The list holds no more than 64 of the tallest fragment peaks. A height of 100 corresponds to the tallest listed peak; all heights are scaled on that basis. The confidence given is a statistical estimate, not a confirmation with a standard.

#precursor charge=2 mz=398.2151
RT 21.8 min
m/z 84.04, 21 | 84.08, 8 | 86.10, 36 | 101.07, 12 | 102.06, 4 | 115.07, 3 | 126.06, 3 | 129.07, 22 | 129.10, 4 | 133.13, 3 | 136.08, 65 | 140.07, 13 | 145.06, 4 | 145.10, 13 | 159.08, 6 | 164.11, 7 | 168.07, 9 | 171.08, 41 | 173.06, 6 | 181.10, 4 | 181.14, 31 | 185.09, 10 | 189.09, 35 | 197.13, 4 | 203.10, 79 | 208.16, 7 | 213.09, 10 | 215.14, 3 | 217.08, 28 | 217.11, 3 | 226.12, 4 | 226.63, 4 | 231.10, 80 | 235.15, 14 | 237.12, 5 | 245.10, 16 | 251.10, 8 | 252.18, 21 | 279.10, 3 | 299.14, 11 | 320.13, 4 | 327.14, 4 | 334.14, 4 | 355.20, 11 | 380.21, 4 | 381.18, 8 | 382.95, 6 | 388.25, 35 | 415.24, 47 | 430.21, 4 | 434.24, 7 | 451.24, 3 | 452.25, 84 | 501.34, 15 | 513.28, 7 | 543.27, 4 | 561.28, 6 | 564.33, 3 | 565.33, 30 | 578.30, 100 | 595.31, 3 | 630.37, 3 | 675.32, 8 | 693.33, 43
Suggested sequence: TEIPM(ox)GK(+4) (0.98)
Elemental formula: C33H54[2H]4N8O12S; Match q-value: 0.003; From protein: Lipoyl synthase, mitochondrial (LIAS, O43766); Taxon: Homo sapiens; Residues the ladder does not order: T1-E2, G6-K7
Labelled peaks: E-H2O immonium = 84.04, L/I immonium = 86.10, E immonium = 102.06, y1-H2O = 133.13, a2 = 203.10, y2 = 208.16, b2-H2O = 213.09, y4(2+) = 226.63, b2 = 231.10, y3 = 355.20, y4-CH4SO = 388.25, y4-H2O = 434.24, y4 = 452.25, y5-CH4SO = 501.34, y5 = 565.33

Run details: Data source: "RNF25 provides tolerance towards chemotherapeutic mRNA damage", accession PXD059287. Biological source: Homo sapiens. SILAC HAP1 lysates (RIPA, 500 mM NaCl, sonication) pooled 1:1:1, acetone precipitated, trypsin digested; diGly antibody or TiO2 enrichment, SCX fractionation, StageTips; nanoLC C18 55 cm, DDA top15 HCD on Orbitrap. Sample details: strain: HAP1; material: cells; dose: 5 µM; time: 4 hours; extract: diGly (ubiquitin remnant) peptide enrichment. The enzyme used for digestion was trypsin. MS/MS on Q Exactive Plus, fragmentation by HCD.